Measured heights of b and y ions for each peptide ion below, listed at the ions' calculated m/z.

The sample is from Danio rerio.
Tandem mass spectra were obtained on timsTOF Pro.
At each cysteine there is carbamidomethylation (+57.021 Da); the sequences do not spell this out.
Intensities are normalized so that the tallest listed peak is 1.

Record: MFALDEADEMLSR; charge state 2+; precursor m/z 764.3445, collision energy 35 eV
279.116 ... 1.000 b2 | 350.153 ... 0.433 b3 | 375.235 ... 0.536 y3 | 463.237 ... 0.213 b4 | 506.276 ... 0.142 y4
578.264 ... 0.323 b5 | 635.318 ... 0.087 y5 | 707.307 ... 0.157 b6 | 750.345 ... 0.441 y6 | 778.344 ... 0.244 b7
821.382 ... 0.071 y7 | 893.371 ... 0.071 b8 | 950.425 ... 0.268 y8 | 1022.414 ... 0.189 b9 | 1065.452 ... 0.677 y9
1153.454 ... 0.283 b10 | 1178.536 ... 0.504 y10 | 1249.573 ... 0.244 y11 | 1396.641 ... 0.087 y12

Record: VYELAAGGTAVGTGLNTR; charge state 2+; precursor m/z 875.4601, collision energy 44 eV
263.139 ... 0.861 b2 | 276.167 ... 0.176 y2 | 392.182 ... 0.287 b3 | 505.266 ... 0.574 b4 | 560.315 ... 0.204 y5
576.303 ... 1.000 b5 | 647.340 ... 0.111 b6 | 661.363 ... 0.324 y6 | 704.361 ... 0.380 b7 | 718.384 ... 0.361 y7
761.383 ... 0.194 b8 | 817.453 ... 0.204 y8 | 888.490 ... 0.185 y9 | 989.537 ... 0.352 y10 | 1032.536 ... 0.111 b11
1046.559 ... 0.194 y11 | 1103.580 ... 0.472 y12 | 1174.617 ... 0.380 y13 | 1245.655 ... 0.306 y14 | 1358.739 ... 0.194 y15

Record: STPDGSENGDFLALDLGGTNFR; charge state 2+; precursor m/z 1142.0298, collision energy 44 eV
322.187 ... 0.341 y2 | 436.230 ... 0.455 y3 | 458.188 ... 0.602 b5 | 537.278 ... 0.455 y4 | 545.220 ... 0.102 b6
594.299 ... 1.000 y5 | 651.321 ... 0.739 y6 | 674.263 ... 0.534 b7 | 764.405 ... 0.602 y7 | 788.306 ... 0.534 b8
879.432 ... 0.727 y8 | 960.354 ... 0.386 b10 | 992.516 ... 0.420 y9 | 1063.553 ... 0.250 y10 | 1107.422 ... 0.239 b11
1176.637 ... 0.205 y11 | 1220.507 ... 0.216 b12 | 1404.628 ... 0.557 b14 | 1519.655 ... 0.125 b15